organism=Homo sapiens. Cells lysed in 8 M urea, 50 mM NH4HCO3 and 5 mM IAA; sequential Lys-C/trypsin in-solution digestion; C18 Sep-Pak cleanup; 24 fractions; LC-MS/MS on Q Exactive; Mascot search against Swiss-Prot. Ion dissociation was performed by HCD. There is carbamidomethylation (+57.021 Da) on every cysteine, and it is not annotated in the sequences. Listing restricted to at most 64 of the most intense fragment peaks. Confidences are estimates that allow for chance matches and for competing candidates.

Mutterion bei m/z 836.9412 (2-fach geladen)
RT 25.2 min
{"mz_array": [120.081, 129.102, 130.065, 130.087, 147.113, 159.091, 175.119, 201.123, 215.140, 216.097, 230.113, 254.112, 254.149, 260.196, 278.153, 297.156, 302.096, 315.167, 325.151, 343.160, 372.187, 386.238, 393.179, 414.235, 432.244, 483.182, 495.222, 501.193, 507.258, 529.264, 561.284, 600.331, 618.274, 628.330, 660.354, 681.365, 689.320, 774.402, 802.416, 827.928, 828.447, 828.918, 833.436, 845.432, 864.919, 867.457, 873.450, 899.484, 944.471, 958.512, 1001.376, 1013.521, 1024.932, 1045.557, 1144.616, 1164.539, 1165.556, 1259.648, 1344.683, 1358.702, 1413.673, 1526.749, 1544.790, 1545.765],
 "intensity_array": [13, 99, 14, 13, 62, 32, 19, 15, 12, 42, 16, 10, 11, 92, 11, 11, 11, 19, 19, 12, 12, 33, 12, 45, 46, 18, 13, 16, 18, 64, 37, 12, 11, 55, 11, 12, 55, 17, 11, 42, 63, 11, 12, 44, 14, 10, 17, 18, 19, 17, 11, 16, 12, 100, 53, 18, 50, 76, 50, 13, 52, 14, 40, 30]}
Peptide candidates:
1. KGEVDVSLANVEGDLK - very high, 99%
PTMs: none
Molecular formula: C71H121N19O27
Calculated monoisotopic mass: 1671.8679 Da
Precursor mass error: -0.0 ppm
Intensity explained: 68%
Bonds covered: 13 of 15
Organism: Homo sapiens
Observed mass: 1671.868 Da
Assigned peaks: 129.102 -> y(1)-H2O, 130.087 -> y(1)-NH3, 147.113 -> y(1), 201.123 -> internal SL, 260.196 -> y(2), 297.156 -> b(3)-H2O, 302.096 -> internal EGD, 315.167 -> b(3), 325.151 -> internal NVE-H2O, 343.160 -> internal NVE, 386.238 -> a(4), 414.235 -> b(4), 432.244 -> y(4), 507.258 -> b(10)++, 529.264 -> b(5), 561.284 -> y(5), 600.331 -> a(6), 628.330 -> b(6), 660.354 -> y(6), 774.402 -> y(7), 827.928 -> p-H2O++, 828.447 -> b(8), 845.432 -> y(8), 899.484 -> b(9), 958.512 -> y(9), 1013.521 -> b(10), 1045.557 -> y(10), 1144.616 -> y(11), 1259.648 -> y(12), 1358.702 -> y(13), 1413.673 -> b(14), 1526.749 -> b(15), 1544.790 -> y(15)